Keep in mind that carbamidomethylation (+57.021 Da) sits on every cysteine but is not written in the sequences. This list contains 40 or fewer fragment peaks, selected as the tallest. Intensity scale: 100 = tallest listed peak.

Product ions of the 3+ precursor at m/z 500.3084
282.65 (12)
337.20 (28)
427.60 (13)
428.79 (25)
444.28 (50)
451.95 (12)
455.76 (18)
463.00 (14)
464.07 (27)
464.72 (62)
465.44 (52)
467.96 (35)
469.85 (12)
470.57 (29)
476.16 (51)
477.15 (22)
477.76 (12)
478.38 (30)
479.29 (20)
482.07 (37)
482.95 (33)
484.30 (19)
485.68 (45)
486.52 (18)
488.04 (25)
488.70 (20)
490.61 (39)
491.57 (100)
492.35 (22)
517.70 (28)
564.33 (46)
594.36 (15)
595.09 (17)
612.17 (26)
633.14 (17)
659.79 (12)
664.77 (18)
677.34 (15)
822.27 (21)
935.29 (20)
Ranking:
* AVAEQIPLLVQGVR[Label:13C(6)] (confidence 0.90)
Formula: C61[13C]6H117N19O19 | Precursor error: +4.0 ppm | Cleavages seen: 7 of 13 | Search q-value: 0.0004 | Protein: Talin-1 (Tln1, P26039) | Taxon: Mus musculus | Residues the ladder does not order: A1-V2, A3-I6, P7-L8, G12-V13
Explained peaks: y5^2 (282.65) | y3 (337.20) | y8^2 (444.28) | y4 (465.44) | b9^2 (467.96) | b10^2 (517.70) | y5 (564.33) | b6 (612.17) | b13^2 (659.79) | y12^2 (664.77) | y6 (677.34) | b8 (822.27) | b9 (935.29)

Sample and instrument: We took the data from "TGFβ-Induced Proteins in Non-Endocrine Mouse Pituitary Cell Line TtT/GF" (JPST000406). Sampled organism(s): Mus musculus. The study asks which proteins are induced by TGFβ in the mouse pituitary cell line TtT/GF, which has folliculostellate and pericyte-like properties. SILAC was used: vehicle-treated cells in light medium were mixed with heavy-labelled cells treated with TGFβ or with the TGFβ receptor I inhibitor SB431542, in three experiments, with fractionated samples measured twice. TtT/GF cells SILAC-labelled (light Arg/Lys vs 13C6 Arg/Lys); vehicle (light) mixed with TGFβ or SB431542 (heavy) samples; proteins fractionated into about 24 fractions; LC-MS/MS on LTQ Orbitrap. Conditions of this sample: strain: TtT/GF; material: cultured cells; silac mix: vehicle (light) and SB431542 TGFβ receptor I inhibitor (heavy); fraction: fraction 13. Proteins were proteolysed with trypsin. Measured on LTQ Orbitrap. Fragment m/z values are accurate only to about 0.5.